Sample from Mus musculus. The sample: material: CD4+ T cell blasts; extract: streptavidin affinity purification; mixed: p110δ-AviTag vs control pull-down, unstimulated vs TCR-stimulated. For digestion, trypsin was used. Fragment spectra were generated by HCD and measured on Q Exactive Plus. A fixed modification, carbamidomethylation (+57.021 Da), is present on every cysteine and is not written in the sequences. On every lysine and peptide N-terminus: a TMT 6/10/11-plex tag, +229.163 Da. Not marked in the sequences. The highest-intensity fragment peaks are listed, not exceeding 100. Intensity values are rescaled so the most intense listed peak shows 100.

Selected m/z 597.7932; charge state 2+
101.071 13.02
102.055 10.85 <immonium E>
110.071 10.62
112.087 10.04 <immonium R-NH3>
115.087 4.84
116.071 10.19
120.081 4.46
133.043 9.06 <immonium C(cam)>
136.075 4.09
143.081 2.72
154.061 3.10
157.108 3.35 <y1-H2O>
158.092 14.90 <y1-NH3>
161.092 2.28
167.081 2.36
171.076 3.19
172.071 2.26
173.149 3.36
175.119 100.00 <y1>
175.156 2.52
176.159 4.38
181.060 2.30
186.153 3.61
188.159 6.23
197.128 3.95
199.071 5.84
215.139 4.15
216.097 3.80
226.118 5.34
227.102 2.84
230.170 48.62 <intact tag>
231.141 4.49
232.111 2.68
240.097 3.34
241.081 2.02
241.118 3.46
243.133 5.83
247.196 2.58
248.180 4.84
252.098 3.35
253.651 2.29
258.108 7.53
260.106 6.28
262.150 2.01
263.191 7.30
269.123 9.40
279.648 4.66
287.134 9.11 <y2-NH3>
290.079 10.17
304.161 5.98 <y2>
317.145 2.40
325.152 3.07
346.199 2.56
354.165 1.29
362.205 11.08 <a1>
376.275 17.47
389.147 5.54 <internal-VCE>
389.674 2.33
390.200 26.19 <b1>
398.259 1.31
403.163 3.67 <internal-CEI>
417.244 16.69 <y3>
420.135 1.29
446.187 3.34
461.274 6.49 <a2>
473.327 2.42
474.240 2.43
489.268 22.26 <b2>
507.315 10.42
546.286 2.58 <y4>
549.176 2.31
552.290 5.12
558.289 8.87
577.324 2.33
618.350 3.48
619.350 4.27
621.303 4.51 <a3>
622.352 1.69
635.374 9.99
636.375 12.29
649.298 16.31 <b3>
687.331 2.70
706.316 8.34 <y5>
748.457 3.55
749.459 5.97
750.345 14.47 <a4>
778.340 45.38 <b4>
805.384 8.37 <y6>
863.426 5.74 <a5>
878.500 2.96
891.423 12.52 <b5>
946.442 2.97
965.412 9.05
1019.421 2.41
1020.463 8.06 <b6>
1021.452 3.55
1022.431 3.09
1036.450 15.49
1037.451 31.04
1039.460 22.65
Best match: CVCEIER
Match probability: 0.99
Not ruled out: none found
Molecular formula: C45[13C]4H84N13[15N]O16S2; Calculated monoisotopic mass: 1193.5736 Da; Bond coverage: 6 of 6; Protein's organism: Mus musculus; Measured neutral mass: 1193.572 Da; Order not shown by the fragments: none